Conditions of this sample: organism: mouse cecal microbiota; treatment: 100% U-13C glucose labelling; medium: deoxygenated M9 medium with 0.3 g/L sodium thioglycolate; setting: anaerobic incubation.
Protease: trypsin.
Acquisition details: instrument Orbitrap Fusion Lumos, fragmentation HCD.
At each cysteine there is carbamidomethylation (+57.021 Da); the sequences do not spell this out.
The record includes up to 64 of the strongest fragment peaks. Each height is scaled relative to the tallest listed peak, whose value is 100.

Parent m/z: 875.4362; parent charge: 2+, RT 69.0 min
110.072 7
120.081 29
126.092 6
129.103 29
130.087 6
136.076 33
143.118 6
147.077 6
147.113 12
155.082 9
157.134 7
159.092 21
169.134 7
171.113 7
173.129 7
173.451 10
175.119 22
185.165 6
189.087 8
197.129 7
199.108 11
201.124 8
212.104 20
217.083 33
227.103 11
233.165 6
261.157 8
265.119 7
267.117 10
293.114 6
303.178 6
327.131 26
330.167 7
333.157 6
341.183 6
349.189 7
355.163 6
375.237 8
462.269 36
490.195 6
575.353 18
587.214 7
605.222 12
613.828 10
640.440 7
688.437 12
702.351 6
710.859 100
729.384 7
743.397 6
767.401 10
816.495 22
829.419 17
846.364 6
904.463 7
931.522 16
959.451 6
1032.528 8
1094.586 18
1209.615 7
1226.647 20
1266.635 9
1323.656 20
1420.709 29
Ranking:
1. TDLPGGDYDQLISSIR | very high
Monoisotopic mass: 1748.8581 Da
Precursor neutral mass: 1748.858 Da
Order not fixed by the main ion series: T1-D2, S14-I15
Fragment annotation:
136.08: immonium Y
155.08: internal PG
173.13: internal IS-28
175.12: y1
189.09: a2
201.12: internal IS
212.10: internal PGG
217.08: b2
327.13: internal PGGD
330.17: b3
375.24: y3
462.27: y4
490.20: internal PGGDY
575.35: y5
605.22: internal PGGDYD
688.44: y6
702.35: y13-17^2
710.86: y13^2
767.40: y14^2
816.50: y7
931.52: y8
1094.59: y9
1209.62: y10
1266.64: y11
1323.66: y12
1420.71: y13